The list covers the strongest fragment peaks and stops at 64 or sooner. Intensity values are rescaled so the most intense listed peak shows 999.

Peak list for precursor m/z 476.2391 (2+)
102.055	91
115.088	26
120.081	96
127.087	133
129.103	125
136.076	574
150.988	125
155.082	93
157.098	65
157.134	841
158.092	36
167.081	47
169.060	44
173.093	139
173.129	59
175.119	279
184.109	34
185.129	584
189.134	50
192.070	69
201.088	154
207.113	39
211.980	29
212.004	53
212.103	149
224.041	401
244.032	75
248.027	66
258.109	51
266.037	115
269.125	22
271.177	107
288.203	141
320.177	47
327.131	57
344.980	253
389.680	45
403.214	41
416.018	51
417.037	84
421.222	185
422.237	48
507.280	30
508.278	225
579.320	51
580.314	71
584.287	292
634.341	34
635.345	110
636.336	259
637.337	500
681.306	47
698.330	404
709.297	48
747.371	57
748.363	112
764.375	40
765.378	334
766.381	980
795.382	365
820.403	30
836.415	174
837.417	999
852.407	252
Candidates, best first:
- VGPNYTMR[Methyl]	65%
Measured neutral mass: 950.464 Da
Explained peaks: a2 at 129.103; immonium Y at 136.076; b2 at 157.098; y1 at 189.134; internal GPN at 269.125; y2 at 320.177; y6-17^2 at 389.680; y3-18 at 403.214; y3 at 421.222; y4 at 584.287; y5-17 at 681.306; y5 at 698.330; y6 at 795.382; y7 at 852.407

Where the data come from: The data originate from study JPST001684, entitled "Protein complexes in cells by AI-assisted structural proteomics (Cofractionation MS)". The sample derives from Bacillus subtilis subsp. subtilis str. 168. Conditions of this sample: strain: 168. The sample was digested using trypsin. The instrument in this experiment was Q Exactive.